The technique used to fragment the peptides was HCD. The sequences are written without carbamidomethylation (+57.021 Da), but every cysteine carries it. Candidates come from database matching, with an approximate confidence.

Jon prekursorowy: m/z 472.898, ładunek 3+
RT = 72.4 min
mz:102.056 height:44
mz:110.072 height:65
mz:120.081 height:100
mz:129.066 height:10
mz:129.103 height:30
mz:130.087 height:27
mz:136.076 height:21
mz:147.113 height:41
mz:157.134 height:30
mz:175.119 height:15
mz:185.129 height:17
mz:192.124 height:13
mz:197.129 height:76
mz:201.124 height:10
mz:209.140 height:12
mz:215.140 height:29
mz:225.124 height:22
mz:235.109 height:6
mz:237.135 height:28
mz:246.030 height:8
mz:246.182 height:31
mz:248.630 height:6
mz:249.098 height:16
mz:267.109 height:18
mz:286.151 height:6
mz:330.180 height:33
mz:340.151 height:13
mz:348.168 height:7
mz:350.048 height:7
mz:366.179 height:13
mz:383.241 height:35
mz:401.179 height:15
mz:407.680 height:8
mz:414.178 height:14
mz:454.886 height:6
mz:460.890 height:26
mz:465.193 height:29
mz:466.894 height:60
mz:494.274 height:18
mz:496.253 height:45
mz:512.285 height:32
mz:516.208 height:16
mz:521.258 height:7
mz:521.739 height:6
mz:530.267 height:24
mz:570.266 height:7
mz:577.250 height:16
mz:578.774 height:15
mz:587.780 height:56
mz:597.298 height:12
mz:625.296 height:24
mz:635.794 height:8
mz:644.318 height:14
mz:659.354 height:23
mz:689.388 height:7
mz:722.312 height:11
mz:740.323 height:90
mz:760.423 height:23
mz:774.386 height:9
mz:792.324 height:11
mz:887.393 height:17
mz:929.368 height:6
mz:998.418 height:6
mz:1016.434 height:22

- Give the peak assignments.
  147.113	y1 +K
246.182	y2 +V
383.241	y3 +H
192.124	y3++
512.285	y4 +E
659.354	y5 +F
330.180	y5++
774.386	y6 +D
530.267	y8++ +RE
587.780	y9++ +D
644.318	y10++ +L
635.794	b10++
129.103	y1-H2O
130.087	y1-NH3
494.274	y4-H2O
521.258	y8-H2O++
578.774	y9-H2O++
225.124	b2-H2O
340.151	b3-H2O
496.253	b4-H2O
248.630	b4-H2O++
625.296	b5-H2O
740.323	b6-H2O
887.393	b7-H2O
1016.434	b8-H2O
577.250	b9-H2O++
102.056	a1
215.140	a2
466.894	prec-H2O+++
209.140	HV-CO internal
237.135	HV internal
249.098	EH-H2O internal
267.109	EH internal
286.151	RE internal
348.168	EHV-H2O internal
366.179	EHV internal
401.179	DRE internal
414.178	FEH internal
516.208	DRED internal
110.072	Imm-H
120.081	Imm-F

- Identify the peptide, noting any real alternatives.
  ELDREDFEHVK [confident, 99%]

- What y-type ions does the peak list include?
  y1, y2, y3, y4, y5, y6, y8, y9 and y10.

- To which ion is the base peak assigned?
  The peak at m/z 120.081 is the ion Imm-F, which here means the immonium ion of phenylalanine.

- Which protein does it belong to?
  Cadherin-1 (CDH1, P12830), residues 547 to 557.

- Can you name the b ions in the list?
  b10.